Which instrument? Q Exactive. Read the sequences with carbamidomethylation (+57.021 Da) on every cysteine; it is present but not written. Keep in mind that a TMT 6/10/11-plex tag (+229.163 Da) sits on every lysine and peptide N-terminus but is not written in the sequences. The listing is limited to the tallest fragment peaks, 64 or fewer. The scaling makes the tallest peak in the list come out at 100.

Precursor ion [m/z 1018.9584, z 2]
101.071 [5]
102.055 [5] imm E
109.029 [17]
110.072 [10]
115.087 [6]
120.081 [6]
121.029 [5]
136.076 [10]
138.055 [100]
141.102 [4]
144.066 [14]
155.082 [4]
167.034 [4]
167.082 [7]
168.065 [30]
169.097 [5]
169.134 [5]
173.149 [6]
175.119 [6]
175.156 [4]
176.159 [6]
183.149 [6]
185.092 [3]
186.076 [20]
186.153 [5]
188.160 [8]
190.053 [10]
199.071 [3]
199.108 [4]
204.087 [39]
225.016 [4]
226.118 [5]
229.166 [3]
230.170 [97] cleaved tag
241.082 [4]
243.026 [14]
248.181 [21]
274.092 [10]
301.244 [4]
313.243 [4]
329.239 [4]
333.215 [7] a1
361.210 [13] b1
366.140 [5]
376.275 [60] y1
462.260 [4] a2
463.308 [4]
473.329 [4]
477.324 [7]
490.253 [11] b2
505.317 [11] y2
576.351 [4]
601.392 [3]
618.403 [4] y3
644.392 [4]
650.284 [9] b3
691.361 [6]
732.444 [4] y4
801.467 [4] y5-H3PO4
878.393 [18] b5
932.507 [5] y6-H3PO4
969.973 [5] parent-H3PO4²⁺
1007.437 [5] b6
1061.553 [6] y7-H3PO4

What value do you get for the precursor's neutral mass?
2035.902 Da [(m/z − 1.00728) × 2].

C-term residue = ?
K = lysine.

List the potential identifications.
MECLDEMS[+79.9663]NLEK
Posterior probability: 99%

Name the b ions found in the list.
b1, b2, b3, b5 and b6.

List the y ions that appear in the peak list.
y1, y2, y3 and y4.